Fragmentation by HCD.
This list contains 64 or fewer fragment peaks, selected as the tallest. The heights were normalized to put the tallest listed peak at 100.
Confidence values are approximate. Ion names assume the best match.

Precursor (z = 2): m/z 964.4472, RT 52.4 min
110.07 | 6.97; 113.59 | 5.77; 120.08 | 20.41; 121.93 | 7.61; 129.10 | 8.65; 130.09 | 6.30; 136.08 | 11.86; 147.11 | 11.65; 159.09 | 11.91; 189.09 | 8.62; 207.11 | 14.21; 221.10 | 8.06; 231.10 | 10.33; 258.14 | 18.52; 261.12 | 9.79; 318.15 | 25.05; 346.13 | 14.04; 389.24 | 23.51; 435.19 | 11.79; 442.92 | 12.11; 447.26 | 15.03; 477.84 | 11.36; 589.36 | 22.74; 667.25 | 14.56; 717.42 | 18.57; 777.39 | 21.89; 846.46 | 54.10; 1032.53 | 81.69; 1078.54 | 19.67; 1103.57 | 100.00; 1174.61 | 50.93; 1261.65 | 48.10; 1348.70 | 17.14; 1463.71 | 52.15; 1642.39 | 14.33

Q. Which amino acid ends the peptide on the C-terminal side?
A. Residue: lysine (K).

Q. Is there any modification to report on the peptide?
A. Modifications to report: none.

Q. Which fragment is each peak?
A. 147.11 [y1 +K] | 389.24 [y3 +LE] | 589.36 [y5 +SL] | 717.42 [y6 +Q] | 846.46 [y7 +E] | 1032.53 [y8 +W] | 1103.57 [y9 +A] | 1174.61 [y10 +A] | 1261.65 [y11 +S] | 1348.70 [y12 +S] | 1463.71 [y13 +D] | 667.25 [b6] | 129.10 [y1-18] | 130.09 [y1-17] | 258.14 [y2-18] | 318.15 [b3-18] | 207.11 [a2] | 189.09 [int ST] | 231.10 [int TE] | 346.13 [int TED] | 120.08 [F immonium] | 159.09 [W immonium]

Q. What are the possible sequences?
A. FSTEDSSAAWEQSLLEK [0.99]

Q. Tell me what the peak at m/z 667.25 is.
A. For m/z 667.25, the assignment is b6: the first 6 residues (FSTEDS), charge 1+.

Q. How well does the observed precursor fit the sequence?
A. The calculated m/z is 964.4496, so the error is -2.5 ppm.